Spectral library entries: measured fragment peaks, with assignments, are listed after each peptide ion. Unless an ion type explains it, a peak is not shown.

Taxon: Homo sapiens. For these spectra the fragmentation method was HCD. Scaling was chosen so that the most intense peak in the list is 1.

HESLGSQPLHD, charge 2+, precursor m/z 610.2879
* 110.072 -> 1.000 "Imm-H",
* 271.103 -> 0.840 "y2",
* 267.109 -> 0.807 "b2",
* 953.469 -> 0.510 "y9",
* 481.241 -> 0.490 "y4",
* 949.473 -> 0.339 "b9",
* 739.334 -> 0.318 "b7",
* 239.114 -> 0.226 "a2",
* 249.098 -> 0.225 "b2-H2O",
* 1082.506 -> 0.201 "y10",
* 753.353 -> 0.199 "y7",
* 601.282 -> 0.187 "precursor-H2O++",
* 543.771 -> 0.121 "b10++",
* 354.141 -> 0.112 "b3",
* 866.438 -> 0.103 "y8",
* 721.324 -> 0.102 "b7-H2O",
* 936.444 -> 0.074 "y9-NH3",
* 1064.501 -> 0.049 "y10-H2O",
* 931.469 -> 0.049 "b9-H2O",
* 467.224 -> 0.048 "b4",
* 253.094 -> 0.048 "y2-H2O",
* 348.205 -> 0.047 "int(PLH)",
* 418.698 -> 0.045 "b8++"
Match confidence: high, 99%